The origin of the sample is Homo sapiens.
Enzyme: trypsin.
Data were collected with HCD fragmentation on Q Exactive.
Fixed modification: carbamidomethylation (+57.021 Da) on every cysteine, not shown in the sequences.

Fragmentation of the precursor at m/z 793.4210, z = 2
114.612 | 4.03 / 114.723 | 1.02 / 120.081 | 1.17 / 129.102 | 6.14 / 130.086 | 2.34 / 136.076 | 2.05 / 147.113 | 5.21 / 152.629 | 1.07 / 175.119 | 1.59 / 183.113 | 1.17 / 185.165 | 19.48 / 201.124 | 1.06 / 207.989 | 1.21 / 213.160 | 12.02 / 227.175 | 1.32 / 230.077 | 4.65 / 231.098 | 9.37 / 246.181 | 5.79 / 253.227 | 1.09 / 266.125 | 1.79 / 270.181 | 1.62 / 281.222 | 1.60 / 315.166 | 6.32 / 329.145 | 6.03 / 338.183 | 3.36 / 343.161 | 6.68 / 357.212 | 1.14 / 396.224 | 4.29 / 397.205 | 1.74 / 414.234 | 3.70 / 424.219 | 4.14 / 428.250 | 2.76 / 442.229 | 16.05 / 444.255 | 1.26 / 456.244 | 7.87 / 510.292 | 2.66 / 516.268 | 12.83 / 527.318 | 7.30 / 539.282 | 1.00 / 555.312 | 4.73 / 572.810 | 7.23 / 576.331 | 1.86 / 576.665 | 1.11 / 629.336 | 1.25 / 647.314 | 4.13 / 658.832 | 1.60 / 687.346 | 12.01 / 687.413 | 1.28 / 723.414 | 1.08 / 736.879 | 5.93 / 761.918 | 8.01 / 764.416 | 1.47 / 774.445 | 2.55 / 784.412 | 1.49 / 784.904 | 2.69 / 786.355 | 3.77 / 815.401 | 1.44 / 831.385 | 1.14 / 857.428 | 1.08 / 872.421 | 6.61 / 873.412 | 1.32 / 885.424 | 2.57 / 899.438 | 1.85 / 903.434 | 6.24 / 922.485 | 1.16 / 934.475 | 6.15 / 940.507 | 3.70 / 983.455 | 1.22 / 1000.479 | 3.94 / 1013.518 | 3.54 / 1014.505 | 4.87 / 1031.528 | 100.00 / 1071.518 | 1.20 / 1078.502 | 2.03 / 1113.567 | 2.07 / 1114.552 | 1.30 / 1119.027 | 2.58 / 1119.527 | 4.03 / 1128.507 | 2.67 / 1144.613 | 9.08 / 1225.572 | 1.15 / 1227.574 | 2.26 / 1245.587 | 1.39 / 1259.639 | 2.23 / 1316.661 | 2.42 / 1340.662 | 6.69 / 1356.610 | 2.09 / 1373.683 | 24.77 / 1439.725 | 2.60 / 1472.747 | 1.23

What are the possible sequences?
LVGGDIPCSGRVEVK
Estimated confidence: almost certain, 99%
Other contenders: none close

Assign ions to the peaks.
129.102 = y1-H2O, 130.086 = y1-NH3, 147.113 = y1, 185.165 = a2, 213.160 = b2, 230.077 = int GGD, 246.181 = y2, 270.181 = b3, 329.145 = int VGGD, 343.161 = int GGDI, 357.212 = y3-H2O, 414.234 = a5, 424.219 = b5-H2O, 442.229 = b5, 516.268 = y9²⁺, 527.318 = a6, 555.312 = b6, 572.810 = y10²⁺, 658.832 = y12²⁺, 687.346 = y13²⁺, 687.413 = y6, 736.879 = y14²⁺, 774.445 = y7, 784.412 = p-H2O²⁺, 784.904 = p-NH3²⁺, 934.475 = y8, 1013.518 = y9-H2O, 1014.505 = y9-NH3, 1031.528 = y9, 1144.613 = y10, 1259.639 = y11, 1316.661 = y12, 1340.662 = b13, 1373.683 = y13, 1439.725 = b14, 1472.747 = y14
Likely also present: EEVKEAYM(+15.99)GNVLQGGEGQAPTR/3 at m/z 793.71, with 175.119 = y1, 444.255 = y4, 629.336 = y6, 815.401 = y8, 872.421 = y9, 1000.479 = y10, 1113.567 = y11